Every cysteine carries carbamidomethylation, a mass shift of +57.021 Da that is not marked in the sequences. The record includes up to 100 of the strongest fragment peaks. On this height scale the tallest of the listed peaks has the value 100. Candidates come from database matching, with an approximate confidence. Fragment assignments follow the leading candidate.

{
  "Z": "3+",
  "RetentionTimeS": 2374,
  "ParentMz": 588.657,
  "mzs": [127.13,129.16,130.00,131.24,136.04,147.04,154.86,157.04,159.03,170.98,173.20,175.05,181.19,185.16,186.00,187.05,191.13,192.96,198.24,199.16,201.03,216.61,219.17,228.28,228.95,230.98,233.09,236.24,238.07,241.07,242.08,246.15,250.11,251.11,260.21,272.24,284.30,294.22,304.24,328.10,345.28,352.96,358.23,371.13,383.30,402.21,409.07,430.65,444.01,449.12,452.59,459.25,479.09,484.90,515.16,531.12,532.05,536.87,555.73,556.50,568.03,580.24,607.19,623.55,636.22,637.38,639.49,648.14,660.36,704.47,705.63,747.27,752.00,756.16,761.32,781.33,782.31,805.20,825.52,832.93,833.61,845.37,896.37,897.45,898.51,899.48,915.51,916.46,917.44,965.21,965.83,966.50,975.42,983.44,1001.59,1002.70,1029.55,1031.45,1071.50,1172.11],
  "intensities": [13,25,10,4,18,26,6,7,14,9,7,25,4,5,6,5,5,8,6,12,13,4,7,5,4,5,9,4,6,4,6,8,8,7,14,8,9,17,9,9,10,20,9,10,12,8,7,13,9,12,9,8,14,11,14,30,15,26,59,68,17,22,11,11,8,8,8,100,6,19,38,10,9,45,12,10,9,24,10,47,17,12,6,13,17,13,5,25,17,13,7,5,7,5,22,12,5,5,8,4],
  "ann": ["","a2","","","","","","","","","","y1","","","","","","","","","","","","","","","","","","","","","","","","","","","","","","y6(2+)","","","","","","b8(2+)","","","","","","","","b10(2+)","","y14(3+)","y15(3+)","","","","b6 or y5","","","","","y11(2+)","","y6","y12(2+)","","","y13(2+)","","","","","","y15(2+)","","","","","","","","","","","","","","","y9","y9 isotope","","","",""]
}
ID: VGPTDHRPVTPTIAFR
Reliability: 98%
Other candidates: none close
Modifications: none
Molecular formula: C79H126N24O22
Theoretical neutral mass: 1762.9479 Da
Bond coverage: 9 of 15
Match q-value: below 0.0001
Taxon: Mycolicibacterium smegmatis
Observed mass: 1762.949 Da

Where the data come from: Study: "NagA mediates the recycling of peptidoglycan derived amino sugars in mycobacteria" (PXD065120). The sample derives from Mycolicibacterium smegmatis. Sample details: material: whole cells; medium: Middlebrook 7H9; time: mid-exponential phase (OD600 0.8); genotype: nagA deletion mutant. Protease used: trypsin. Mass spectrometer: Orbitrap Fusion. Fragment masses are of low resolution, good to about 0.5 m/z.